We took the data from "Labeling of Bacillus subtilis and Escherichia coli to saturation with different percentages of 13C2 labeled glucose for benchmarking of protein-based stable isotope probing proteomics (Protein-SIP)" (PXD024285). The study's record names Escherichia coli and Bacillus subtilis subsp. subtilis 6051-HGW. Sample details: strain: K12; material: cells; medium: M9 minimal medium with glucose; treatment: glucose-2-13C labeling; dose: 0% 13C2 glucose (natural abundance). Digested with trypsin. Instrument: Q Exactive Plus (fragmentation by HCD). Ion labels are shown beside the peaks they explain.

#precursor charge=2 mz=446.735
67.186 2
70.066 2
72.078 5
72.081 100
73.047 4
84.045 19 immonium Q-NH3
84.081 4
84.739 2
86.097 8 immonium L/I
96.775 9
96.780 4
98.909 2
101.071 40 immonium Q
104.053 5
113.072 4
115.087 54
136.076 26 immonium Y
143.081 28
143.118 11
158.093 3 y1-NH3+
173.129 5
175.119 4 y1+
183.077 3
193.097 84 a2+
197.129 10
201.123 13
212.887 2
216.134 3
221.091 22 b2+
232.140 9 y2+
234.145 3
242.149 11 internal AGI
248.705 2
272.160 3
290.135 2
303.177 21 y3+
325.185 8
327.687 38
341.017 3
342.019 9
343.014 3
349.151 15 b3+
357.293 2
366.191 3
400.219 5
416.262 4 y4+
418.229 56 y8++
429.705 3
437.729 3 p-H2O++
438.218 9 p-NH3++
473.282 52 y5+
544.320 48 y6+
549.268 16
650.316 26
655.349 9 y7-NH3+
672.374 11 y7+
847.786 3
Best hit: GYQAGIAGR (0.99)
Modifications: none
Share of listed intensity explained: 53%
Cleavages seen: 8 of 8
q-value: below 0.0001
Observed mass: 891.455 Da
Order not shown by the fragments: none